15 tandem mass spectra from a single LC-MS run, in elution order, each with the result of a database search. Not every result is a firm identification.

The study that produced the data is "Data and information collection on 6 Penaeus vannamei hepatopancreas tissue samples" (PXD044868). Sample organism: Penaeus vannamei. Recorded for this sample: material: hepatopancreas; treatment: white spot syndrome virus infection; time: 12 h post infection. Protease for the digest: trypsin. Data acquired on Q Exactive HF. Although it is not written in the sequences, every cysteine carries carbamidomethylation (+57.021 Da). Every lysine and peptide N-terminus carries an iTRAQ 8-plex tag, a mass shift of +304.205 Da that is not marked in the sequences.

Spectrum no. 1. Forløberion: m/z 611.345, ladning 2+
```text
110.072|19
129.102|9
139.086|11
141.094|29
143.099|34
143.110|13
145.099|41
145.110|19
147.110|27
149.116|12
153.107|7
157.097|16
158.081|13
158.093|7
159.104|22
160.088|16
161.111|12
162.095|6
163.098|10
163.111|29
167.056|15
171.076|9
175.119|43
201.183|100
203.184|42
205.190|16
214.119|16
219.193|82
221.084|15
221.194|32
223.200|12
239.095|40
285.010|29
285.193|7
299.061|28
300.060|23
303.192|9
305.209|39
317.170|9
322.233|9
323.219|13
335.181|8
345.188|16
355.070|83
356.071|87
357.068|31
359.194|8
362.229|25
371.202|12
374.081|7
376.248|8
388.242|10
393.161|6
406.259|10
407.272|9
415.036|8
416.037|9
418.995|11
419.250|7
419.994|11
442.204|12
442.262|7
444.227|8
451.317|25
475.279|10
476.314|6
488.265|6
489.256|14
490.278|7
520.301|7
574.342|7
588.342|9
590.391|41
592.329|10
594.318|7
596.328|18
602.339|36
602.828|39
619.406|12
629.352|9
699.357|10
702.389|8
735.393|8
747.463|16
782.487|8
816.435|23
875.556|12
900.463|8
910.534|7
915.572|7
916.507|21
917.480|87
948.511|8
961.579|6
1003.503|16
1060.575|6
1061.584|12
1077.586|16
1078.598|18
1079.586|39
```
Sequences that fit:
1. TNNTVNVR	moderate
Assignments:
| m/z | ion |
|---|---|
| 158.093 | y1-NH3 |
| 175.119 | y1 |
| 371.202 | y3-NH3 |
| 406.259 | b1 |
| 520.301 | b2 |
| 588.342 | y5 |
| 602.339 | parent-H2O²⁺ |
| 602.828 | parent-NH3²⁺ |
| 702.389 | y6 |
| 735.393 | b4 |
| 816.435 | y7 |
| 948.511 | b6 |

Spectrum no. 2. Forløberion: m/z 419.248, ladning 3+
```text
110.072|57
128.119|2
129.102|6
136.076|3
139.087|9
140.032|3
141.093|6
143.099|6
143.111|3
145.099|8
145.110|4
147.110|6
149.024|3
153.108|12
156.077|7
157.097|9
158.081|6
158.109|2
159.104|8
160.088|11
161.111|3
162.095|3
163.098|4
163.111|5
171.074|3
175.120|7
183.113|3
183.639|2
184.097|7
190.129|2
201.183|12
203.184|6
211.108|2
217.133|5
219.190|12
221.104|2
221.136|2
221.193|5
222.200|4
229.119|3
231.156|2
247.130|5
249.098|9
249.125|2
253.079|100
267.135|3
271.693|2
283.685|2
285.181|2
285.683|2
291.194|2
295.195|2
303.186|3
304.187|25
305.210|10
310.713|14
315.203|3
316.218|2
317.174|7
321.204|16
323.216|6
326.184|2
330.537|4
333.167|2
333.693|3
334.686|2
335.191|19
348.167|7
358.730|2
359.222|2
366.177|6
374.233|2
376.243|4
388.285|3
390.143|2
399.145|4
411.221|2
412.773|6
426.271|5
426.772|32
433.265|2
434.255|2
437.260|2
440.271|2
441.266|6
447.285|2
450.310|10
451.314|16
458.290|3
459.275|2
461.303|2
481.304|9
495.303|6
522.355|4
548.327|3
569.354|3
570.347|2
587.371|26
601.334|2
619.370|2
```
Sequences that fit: none found

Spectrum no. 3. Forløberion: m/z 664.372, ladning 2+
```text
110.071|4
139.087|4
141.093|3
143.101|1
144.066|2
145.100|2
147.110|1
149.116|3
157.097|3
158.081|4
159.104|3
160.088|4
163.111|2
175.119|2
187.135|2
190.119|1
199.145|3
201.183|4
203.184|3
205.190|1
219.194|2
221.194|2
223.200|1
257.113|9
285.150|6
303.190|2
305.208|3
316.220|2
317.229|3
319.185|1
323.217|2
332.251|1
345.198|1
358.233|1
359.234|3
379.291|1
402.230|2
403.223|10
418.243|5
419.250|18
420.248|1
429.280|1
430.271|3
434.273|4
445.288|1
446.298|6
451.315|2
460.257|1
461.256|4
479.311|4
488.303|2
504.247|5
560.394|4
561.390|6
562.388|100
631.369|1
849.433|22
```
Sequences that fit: unassigned

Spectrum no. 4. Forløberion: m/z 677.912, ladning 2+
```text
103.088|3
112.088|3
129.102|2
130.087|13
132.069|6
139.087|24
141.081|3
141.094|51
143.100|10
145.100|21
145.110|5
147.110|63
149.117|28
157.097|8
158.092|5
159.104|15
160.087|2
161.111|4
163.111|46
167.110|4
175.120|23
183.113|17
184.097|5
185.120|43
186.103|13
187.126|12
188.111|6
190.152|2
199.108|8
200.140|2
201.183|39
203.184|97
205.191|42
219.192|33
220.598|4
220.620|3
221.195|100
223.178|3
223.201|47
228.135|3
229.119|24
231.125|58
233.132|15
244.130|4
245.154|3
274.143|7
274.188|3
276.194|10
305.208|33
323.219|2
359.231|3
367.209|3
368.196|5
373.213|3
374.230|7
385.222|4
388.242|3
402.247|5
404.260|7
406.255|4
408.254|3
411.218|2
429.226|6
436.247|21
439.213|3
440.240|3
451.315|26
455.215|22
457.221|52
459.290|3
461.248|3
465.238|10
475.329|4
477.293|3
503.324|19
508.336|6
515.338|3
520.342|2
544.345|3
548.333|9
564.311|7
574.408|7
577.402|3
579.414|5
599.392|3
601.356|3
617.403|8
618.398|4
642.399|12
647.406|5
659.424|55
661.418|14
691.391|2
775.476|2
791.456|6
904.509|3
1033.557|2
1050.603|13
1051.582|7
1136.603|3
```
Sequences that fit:
1. TAAVQEK	weak
Assignments:
| m/z | ion |
|---|---|
| 406.255 | b1 |
| 451.315 | y1 |
| 459.290 | b2-H2O |
| 477.293 | b2 |
| 520.342 | a3 |
| 548.333 | b3 |
| 647.406 | b4 |
| 691.391 | y3-NH3 |
| 775.476 | b5 |
| 904.509 | b6 |

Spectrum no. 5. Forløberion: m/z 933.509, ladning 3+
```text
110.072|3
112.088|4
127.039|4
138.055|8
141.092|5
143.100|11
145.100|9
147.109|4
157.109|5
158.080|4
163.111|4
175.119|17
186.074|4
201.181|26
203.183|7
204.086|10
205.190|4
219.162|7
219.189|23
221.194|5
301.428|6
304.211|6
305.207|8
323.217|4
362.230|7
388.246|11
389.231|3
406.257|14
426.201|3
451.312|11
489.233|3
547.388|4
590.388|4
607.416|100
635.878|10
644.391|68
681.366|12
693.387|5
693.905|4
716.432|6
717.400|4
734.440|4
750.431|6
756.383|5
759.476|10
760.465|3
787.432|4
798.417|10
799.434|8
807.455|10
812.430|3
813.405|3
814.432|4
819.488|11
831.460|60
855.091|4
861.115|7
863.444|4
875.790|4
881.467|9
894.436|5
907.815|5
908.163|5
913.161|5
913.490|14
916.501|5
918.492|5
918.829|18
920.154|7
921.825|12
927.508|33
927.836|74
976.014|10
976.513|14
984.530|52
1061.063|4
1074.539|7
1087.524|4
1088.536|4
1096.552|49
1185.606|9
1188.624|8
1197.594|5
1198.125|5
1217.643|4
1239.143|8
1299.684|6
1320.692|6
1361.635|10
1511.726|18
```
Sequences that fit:
1. TPGRDPQENPDNVVRPDKR	strong
Molecular formula: C104[13C]14H196N38[15N]2O38 | Bond coverage: 10 of 18 | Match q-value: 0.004 | Source protein: Rab10 (C7M84_015196, A0A3R7M456)
Assignments:
| m/z | ion |
|---|---|
| 112.088 | imm. R-NH3 |
| 157.109 | y1-H2O |
| 175.119 | y1 |
| 304.211 | y2²⁺ |
| 406.257 | b1 |
| 590.388 | y2-NH3 |
| 607.416 | y2 |
| 635.878 | y8-NH3²⁺ |
| 644.391 | y8²⁺ |
| 681.366 | PDNVVR internal |
| 693.387 | y9-NH3²⁺ |
| 716.432 | b4 |
| 750.431 | y10²⁺ |
| 756.383 | b11²⁺ |
| 798.417 | y18³⁺ |
| 807.455 | y11²⁺ |
| 813.405 | b12²⁺ |
| 814.432 | b5-NH3 |
| 819.488 | y4 |
| 831.460 | b5 |
| 927.508 | parent-H2O³⁺ |
| 927.836 | parent-NH3³⁺ |
| 976.014 | y14-NH3²⁺ |
| 976.513 | y14-NH3²⁺ M+1 |
| 984.530 | y14²⁺ |
| 1096.552 | b17²⁺ |
| 1185.606 | b8 |
| 1188.624 | y18-NH3²⁺ |
| 1511.726 | b11 |

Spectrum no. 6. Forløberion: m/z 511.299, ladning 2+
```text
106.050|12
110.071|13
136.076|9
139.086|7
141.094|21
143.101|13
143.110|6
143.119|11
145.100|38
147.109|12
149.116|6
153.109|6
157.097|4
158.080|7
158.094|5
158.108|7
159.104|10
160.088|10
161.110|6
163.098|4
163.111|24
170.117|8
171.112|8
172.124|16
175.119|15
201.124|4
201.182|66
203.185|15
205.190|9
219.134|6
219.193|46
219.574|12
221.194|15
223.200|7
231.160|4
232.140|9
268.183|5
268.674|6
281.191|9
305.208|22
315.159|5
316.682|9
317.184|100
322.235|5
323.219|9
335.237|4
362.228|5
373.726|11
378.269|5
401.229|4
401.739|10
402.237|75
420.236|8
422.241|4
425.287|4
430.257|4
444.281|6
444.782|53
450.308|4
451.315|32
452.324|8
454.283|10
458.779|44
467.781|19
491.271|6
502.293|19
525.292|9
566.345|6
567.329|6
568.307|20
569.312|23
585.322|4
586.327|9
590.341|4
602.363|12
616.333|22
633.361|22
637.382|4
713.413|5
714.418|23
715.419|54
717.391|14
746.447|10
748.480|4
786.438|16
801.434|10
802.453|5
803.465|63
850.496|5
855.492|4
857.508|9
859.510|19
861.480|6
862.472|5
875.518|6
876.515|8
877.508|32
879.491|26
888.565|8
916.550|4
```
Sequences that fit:
1. DISIGGR	very weak
2. DAVLSGR	very weak
Another sequence also explains some of the peaks.
Assignments (best match):
| m/z | ion |
|---|---|
| 158.094 | y1-NH3 |
| 175.119 | y1 |
| 232.140 | y2 |
| 420.236 | b1 |
| 502.293 | parent-H2O²⁺ |
| 602.363 | y6 |
| 715.419 | b4-H2O |

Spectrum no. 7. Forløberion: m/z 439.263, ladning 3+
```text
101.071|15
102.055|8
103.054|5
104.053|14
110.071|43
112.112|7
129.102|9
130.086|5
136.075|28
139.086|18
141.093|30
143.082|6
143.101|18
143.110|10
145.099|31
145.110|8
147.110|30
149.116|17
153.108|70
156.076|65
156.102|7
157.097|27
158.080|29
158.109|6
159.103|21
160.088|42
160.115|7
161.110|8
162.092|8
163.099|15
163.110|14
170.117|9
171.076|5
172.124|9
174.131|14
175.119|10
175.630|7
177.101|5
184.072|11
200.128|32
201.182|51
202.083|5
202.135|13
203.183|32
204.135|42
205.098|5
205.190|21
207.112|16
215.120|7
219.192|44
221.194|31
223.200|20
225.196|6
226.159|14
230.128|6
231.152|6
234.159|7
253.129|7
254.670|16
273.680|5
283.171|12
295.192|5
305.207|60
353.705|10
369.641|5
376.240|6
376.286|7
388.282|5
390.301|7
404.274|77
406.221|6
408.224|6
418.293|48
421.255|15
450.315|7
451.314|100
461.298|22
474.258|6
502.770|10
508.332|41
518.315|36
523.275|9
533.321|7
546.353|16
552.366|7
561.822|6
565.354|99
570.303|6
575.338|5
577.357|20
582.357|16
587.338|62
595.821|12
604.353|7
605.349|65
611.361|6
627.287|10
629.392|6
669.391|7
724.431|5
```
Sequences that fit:
1. VAEFGGK	very weak
Assignments:
| m/z | ion |
|---|---|
| 102.055 | imm. E |
| 226.159 | y1²⁺ |
| 254.670 | y2²⁺ |
| 305.207 | whole tag |
| 404.274 | b1 |
| 451.314 | y1 |
| 508.332 | y2 |
| 565.354 | y3 |
| 604.353 | b3 |

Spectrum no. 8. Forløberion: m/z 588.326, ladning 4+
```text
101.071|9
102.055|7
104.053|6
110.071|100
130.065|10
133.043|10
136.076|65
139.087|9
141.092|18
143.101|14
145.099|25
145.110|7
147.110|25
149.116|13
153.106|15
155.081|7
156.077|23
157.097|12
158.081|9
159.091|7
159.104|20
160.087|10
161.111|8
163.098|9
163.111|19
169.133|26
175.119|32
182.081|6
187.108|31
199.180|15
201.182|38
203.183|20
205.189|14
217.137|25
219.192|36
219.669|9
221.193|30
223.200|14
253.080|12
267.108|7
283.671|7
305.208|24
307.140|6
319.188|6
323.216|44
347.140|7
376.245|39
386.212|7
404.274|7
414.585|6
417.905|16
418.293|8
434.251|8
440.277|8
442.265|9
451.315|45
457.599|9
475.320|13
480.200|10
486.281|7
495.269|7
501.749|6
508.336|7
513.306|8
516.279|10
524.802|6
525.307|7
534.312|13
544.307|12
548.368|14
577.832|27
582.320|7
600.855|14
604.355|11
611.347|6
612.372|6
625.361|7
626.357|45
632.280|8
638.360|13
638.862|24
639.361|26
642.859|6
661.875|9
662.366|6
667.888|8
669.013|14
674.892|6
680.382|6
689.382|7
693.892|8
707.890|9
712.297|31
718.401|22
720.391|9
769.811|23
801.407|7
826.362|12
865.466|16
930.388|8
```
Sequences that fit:
1. AVENFYAPPSHEKPR	strong
Molecular formula: C93[13C]14H164N28[15N]2O29 | Bond coverage: 9 of 14 | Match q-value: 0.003 | Source protein: G-patch domain-containing protein (C7M84_023283, A0A423U4E0)
Assignments:
| m/z | ion |
|---|---|
| 102.055 | imm. E |
| 110.071 | imm. H |
| 136.076 | imm. Y |
| 175.119 | y1 |
| 376.245 | b1 |
| 417.905 | y8³⁺ |
| 475.320 | b2 |
| 577.832 | y7²⁺ |
| 604.355 | b3 |
| 626.357 | y8²⁺ |
| 661.875 | y9²⁺ |
| 718.401 | b4 |
| 865.466 | b5 |

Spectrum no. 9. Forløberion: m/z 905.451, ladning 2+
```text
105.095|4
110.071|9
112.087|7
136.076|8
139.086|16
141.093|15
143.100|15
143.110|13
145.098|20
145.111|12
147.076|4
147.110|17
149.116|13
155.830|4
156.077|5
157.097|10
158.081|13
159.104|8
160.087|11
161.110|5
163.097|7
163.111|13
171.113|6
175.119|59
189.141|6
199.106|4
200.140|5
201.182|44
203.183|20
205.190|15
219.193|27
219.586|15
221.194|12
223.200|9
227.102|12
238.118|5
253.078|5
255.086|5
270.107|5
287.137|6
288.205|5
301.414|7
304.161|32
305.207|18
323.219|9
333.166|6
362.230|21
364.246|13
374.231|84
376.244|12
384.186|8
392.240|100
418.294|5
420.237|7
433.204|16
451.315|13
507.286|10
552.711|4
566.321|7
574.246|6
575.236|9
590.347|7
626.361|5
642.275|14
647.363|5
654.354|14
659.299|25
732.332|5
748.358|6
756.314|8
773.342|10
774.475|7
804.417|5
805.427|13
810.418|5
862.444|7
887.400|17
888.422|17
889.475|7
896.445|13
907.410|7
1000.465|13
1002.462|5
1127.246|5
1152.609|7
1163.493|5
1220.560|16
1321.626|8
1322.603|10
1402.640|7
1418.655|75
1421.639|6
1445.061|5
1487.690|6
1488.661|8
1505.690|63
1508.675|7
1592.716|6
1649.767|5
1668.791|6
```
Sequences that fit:
1. SPTGYLNNPEEER	very strong
Molecular formula: C70[13C]7H120N21[15N]O28 | Bond coverage: 11 of 12 | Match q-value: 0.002 | Source protein: Neutral ceramidase (C7M84_015850, A0A423U9J7)
Assignments:
| m/z | ion |
|---|---|
| 112.087 | imm. R-NH3 |
| 136.076 | imm. Y |
| 175.119 | y1 |
| 287.137 | y2-NH3 |
| 304.161 | y2 |
| 364.246 | a1 |
| 392.240 | b1 |
| 433.204 | y3 |
| 590.347 | b3 |
| 642.275 | y5-NH3 |
| 647.363 | b4 |
| 659.299 | y5 |
| 756.314 | y6-NH3 |
| 773.342 | y6 |
| 810.418 | b5 |
| 887.400 | y7 |
| 896.445 | parent-H2O²⁺ |
| 1000.465 | y8 |
| 1220.560 | y10 |
| 1321.626 | y11 |
| 1418.655 | y12 |

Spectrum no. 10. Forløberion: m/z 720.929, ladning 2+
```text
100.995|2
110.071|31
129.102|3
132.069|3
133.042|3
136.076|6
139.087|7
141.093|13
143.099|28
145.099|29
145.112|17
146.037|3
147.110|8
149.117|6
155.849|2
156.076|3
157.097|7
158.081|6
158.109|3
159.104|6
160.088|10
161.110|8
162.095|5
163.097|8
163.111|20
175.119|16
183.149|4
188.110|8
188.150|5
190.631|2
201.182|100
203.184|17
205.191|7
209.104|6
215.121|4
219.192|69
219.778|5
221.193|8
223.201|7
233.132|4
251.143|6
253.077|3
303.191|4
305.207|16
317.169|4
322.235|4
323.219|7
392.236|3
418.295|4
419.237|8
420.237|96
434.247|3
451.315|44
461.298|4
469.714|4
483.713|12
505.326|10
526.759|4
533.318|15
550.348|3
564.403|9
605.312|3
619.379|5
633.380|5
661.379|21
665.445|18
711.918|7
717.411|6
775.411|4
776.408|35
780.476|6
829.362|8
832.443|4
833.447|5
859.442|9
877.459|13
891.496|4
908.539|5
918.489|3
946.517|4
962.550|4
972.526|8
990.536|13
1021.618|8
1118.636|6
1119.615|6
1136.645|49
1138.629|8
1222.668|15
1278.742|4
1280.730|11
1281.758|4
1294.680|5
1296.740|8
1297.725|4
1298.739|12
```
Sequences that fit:
1. DLQDTLK	strong
Molecular formula: C49[13C]14H109N15[15N]2O20 | Bond coverage: 6 of 6 | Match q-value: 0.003 | Source protein: Dystonin (C7M84_001424, A0A423TTR8)
Assignments:
| m/z | ion |
|---|---|
| 420.237 | b1 |
| 451.315 | y1 |
| 505.326 | a2 |
| 533.318 | b2 |
| 564.403 | y2 |
| 633.380 | a3 |
| 661.379 | b3 |
| 665.445 | y3 |
| 711.918 | parent-H2O²⁺ |
| 776.408 | b4 |
| 780.476 | y4 |
| 859.442 | b5-H2O |
| 877.459 | b5 |
| 891.496 | y5-NH3 |
| 908.539 | y5 |
| 972.526 | b6-H2O |
| 990.536 | b6 |
| 1021.618 | y6 |

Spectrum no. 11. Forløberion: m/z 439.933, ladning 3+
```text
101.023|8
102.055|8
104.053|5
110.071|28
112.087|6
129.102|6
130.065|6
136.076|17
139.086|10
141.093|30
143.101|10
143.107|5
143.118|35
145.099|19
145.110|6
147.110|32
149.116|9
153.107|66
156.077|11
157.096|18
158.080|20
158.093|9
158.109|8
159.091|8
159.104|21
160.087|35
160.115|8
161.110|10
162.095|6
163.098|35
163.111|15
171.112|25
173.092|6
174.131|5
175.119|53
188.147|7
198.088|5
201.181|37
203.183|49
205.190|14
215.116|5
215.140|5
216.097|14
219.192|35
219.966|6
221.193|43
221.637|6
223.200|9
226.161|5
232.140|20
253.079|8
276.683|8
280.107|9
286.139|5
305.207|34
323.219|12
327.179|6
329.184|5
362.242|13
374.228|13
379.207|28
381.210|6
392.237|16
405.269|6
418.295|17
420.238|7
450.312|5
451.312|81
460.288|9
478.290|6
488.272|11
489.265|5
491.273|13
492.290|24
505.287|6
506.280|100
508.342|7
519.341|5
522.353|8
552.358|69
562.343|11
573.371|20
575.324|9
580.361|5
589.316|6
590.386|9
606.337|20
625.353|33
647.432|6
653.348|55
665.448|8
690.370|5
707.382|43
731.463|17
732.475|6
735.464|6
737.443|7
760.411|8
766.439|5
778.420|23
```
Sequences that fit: unassigned

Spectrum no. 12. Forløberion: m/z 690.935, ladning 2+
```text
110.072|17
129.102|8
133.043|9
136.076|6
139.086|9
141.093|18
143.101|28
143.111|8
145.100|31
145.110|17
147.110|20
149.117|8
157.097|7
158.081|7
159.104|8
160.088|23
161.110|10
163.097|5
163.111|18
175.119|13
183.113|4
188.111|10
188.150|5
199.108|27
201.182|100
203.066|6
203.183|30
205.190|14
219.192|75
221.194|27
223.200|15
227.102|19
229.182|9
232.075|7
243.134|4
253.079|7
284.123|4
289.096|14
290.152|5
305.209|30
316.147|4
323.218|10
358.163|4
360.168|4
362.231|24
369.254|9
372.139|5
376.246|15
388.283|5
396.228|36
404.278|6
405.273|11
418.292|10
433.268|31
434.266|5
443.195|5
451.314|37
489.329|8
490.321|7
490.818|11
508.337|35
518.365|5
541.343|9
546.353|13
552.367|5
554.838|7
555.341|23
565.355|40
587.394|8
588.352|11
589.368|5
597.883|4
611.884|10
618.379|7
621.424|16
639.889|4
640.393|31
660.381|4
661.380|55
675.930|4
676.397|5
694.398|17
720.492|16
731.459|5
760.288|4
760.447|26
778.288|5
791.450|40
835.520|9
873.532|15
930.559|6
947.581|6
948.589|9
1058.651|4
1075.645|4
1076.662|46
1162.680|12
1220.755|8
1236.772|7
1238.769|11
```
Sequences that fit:
1. GALDVLGK	strong
Molecular formula: C48[13C]14H109N15[15N]2O17 | Bond coverage: 7 of 7 | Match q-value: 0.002 | Source protein: Mitochondrial 2-oxoglutarate/malate carrier protein (C7M84_002270, A0A3R7QHG5)
Assignments:
| m/z | ion |
|---|---|
| 362.231 | b1 |
| 405.273 | a2 |
| 433.268 | b2 |
| 451.314 | y1 |
| 508.337 | y2 |
| 518.365 | a3 |
| 546.353 | b3 |
| 621.424 | y3 |
| 661.380 | b4 |
| 720.492 | y4 |
| 760.447 | b5 |
| 835.520 | y5 |
| 873.532 | b6 |
| 930.559 | b7 |
| 948.589 | y6 |

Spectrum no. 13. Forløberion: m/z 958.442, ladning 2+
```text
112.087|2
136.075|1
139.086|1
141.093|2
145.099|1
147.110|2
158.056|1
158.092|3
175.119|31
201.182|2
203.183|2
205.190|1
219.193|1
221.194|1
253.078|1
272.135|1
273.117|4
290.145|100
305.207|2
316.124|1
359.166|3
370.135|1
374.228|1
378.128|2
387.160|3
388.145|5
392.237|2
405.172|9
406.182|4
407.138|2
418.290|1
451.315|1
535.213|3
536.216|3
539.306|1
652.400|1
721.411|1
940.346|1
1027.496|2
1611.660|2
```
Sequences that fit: no confident match

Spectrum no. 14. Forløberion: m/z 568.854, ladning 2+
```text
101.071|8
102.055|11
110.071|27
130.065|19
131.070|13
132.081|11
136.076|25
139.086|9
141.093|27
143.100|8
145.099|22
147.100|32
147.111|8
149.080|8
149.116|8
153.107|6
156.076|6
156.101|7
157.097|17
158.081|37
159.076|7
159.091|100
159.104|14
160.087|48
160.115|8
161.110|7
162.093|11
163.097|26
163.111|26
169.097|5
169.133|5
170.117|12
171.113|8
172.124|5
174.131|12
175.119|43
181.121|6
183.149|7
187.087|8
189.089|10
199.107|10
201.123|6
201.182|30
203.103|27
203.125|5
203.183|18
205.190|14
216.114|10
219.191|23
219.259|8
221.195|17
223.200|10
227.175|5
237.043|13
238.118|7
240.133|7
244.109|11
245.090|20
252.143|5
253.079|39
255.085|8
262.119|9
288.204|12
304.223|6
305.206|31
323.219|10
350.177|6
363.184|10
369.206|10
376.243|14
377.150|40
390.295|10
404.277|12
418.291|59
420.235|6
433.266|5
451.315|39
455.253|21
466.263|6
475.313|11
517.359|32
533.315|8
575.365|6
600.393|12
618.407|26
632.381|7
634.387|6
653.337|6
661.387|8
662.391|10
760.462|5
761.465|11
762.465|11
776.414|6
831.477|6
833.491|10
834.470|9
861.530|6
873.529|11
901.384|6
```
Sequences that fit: no confident match

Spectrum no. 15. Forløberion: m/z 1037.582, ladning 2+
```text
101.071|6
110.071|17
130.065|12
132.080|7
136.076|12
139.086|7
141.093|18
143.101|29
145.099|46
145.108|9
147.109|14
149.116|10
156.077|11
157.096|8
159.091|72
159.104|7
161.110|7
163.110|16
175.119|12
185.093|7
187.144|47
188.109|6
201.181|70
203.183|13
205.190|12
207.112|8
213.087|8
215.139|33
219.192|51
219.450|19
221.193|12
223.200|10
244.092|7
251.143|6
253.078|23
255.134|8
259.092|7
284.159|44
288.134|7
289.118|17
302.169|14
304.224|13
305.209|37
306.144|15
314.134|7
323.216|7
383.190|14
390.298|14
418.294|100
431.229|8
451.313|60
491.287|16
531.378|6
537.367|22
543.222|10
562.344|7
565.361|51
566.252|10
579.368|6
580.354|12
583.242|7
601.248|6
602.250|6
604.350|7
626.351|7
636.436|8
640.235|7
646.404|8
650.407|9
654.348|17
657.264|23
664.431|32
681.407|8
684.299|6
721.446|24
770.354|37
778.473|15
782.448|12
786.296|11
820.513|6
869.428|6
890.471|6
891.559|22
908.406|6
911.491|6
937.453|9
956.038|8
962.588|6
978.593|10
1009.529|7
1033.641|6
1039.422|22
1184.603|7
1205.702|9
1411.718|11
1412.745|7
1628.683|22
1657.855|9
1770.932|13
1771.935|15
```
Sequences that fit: unassigned
Part of the spectrum fits: LFVGGLSWETTEK/2 at m/z 1038.08, with b2 565.361, b3 664.431, y3 681.407, b5 778.473, b6 891.559, b7 978.593, y7 1184.603